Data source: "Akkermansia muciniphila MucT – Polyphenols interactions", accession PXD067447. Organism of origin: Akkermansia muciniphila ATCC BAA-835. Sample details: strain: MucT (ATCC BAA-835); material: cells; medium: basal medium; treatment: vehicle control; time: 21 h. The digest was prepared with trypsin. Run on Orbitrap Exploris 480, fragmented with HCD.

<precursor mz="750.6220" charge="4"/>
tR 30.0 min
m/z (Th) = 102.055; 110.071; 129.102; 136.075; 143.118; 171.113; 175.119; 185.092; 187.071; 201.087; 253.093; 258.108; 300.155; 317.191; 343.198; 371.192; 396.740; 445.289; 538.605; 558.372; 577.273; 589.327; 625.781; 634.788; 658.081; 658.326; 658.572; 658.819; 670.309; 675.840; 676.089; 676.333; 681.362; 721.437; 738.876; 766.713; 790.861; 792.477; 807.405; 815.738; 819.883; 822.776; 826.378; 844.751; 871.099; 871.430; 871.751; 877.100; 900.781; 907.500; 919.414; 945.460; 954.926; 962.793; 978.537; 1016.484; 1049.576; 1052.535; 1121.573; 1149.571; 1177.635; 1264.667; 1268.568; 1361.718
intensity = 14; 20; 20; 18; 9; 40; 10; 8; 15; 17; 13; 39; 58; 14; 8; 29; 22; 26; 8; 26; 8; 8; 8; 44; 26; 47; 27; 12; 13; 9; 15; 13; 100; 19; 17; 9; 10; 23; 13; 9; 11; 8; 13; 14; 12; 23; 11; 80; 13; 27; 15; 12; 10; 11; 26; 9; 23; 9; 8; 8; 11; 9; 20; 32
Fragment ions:
102.055  imm(E)
110.071  imm(H)
136.075  imm(Y)
143.118  a2
171.113  b2
175.119  y1
185.092  int. PS
187.071  int. GE
201.087  int. EA
253.093  int. HD
258.108  int. GEA
300.155  b3
317.191  y3
343.198  a4
371.192  b4
396.740  y7^2+
445.289  y4
538.605  y16^3+
558.372  y5
681.362  y14^2+
721.437  y6
738.876  y15^2+
766.713  y22^3+
792.477  y7
807.405  y16^2+
815.738  y23^3+
819.883  b15^2+
844.751  y24^3+
877.100  y25^3+
900.781  y26^3+
907.500  y8
945.460  y18^2+
962.793  y28^3+
978.537  y9
1049.576  y10
1052.535  y20^2+
1149.571  y22^2+
1177.635  y12
1264.667  y13
1361.718  y14
Shortlist:
* LGEAPSFGHTIFEHDPSGAAADAYLKAAR - 0.99
Modifications: none | Elemental formula: C134H199N37O42 | Theoretical neutral mass: 2998.4573 Da | Error: +0.5 ppm | Intensity explained: 69% | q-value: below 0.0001 | Organism: Akkermansia muciniphila | Measured neutral mass: 2998.459 Da | Order not fixed by the main ion series: G8-H9, T10-I11, F12-E13, G18-A19